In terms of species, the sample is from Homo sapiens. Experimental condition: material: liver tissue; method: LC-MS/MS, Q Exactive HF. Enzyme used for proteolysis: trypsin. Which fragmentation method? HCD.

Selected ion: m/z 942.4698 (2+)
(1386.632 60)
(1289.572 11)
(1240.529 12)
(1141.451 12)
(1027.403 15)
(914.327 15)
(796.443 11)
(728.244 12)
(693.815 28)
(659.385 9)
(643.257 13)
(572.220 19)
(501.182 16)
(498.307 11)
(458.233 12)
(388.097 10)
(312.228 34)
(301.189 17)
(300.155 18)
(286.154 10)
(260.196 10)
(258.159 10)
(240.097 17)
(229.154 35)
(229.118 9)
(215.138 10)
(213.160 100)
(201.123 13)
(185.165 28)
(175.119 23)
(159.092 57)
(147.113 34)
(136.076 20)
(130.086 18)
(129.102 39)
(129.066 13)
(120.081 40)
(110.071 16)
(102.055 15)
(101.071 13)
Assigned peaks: 147.113 y1, 659.385 y5, 796.443 y6, 1289.572 y10, 1386.632 y11, 693.815 y11(2+), 213.160 b2, 312.228 b3, 498.307 b4, 129.102 y1-H2O, 130.086 y1-NH3, 229.154 y2-NH3, 185.165 a2, 258.159 internal VW-CO, 286.154 internal VW, 728.244 internal PC(cam)DMSH, 110.071 imm H, 159.092 imm W
Ranking:
1. VLVWPC(cam)DMSHWLNVK, 0.99
PTMs: carbamidomethylation on C6 | Calculated monoisotopic mass: 1882.9222 Da | Intensity explained: 61% | Organism: Homo sapiens | Precursor neutral mass: 1882.925 Da